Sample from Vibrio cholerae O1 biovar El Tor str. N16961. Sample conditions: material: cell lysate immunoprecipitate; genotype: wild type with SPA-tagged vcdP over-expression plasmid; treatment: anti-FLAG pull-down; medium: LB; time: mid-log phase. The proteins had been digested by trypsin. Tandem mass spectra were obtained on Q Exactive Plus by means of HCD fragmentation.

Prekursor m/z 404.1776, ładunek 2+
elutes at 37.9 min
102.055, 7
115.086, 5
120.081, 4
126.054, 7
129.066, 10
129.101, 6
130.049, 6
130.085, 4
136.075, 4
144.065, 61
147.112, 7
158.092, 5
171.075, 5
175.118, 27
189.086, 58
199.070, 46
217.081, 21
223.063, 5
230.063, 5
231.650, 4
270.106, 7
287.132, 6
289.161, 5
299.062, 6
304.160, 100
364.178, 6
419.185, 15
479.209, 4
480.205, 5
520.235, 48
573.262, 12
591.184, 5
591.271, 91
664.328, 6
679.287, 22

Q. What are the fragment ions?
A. 102.06 E immonium, 158.09 y1-NH3, 175.12 y1, 189.09 a2, 199.07 b2-H2O, 217.08 b2, 270.11 b3-H2O, 287.13 y2-NH3, 304.16 y2, 419.19 y3, 520.24 y4, 573.26 y5-H2O, 591.27 y5

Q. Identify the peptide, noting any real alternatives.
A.
1. DTATDER [0.99]